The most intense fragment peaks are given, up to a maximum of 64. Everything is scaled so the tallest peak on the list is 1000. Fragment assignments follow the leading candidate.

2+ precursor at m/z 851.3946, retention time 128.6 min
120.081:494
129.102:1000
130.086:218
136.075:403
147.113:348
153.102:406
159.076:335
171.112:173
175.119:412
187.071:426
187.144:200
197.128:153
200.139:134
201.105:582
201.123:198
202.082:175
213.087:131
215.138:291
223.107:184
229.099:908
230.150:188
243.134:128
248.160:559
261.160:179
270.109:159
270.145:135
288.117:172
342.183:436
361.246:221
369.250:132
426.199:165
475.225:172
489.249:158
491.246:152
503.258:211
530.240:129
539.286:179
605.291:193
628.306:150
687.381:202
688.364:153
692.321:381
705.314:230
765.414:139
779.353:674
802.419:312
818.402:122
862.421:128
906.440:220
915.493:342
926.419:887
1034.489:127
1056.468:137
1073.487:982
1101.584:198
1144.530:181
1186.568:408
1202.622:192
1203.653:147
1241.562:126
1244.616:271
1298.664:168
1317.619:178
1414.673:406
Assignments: 129.10: y1-H2O+, 1073.49: y9+, 926.42: y8+, 779.35: y7+, 248.16: y2+, 120.08: imm F, 342.18: int PML, 187.07: b2+, 1186.57: y10+, 1414.67: y12+, 692.32: y6+, 147.11: y1+, 159.08: a2+, 130.09: y1-NH3+, 605.29: y5+, 230.15: y2-H2O+, 1317.62: y11+, 288.12: b3+, 270.11: b3-H2O+, 489.25: int PMLF, 491.25: y4+, 1056.47: y9-NH3+, 270.15: int ATP
Best candidate: DATPMLFFSSNNETK [99%]
Modifications: none
Intensity explained: 49%
Backbone bonds with an ion: 12 of 14
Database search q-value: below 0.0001
From protein: 26S proteasome non-ATPase regulatory subunit 8 (G4M1T7)
Species: Schistosoma mansoni
Measured neutral mass: 1700.775 Da

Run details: The origin of the sample is Schistosoma mansoni. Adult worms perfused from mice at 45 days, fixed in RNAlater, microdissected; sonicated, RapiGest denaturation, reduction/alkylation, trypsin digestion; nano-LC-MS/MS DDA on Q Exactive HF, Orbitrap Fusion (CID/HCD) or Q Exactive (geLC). Sample details: material: male posterior third (back end); time: adult, 45 days after mouse infection; sex: male. Digestion enzyme: trypsin.